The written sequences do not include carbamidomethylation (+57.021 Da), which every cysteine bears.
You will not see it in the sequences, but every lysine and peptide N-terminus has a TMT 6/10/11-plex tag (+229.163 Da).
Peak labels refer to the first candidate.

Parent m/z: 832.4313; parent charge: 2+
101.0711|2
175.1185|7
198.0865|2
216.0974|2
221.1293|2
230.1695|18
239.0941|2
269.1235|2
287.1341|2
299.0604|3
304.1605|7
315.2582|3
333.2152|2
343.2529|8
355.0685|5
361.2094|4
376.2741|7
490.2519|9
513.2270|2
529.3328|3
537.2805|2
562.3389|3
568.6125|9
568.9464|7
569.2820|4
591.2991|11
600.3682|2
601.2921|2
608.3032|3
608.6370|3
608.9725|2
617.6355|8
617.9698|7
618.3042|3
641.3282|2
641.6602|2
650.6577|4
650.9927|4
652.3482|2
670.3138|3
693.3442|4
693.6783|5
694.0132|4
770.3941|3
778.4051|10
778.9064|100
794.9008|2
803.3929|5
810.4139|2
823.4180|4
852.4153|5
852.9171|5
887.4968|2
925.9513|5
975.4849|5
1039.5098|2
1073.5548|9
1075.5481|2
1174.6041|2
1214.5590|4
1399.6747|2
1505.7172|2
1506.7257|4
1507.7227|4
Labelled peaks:
y1	376.2741
y3	562.3389
y9	1073.5548
y9^2	537.2805
y10	1174.6041
b1	361.2094
b2	490.2519
b3	591.2991
a1	333.2152
parent-H2O^2	823.4180
cleaved tag	230.1695
Interpretation: METPGGGGWGEK - 90%
Calculated monoisotopic mass: 1662.8441 Da
Precursor error: +2.3 ppm
Matched intensity: 19%
Cleavages seen: 5 of 11
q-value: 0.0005
Observed mass: 1662.848 Da
Order not shown by the fragments: P4-W9, G10-E11

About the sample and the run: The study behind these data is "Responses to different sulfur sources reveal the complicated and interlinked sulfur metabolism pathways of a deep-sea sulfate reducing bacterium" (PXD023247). Organism of origin: Oceanidesulfovibrio marinus. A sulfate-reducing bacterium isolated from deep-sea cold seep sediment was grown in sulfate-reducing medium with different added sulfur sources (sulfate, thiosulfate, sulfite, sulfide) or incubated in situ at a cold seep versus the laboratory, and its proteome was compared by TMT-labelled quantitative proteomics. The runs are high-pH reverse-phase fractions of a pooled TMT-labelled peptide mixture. Cleavage enzyme: trypsin. The peptide ions were fragmented by HCD; the mass spectrometer was Q Exactive Plus.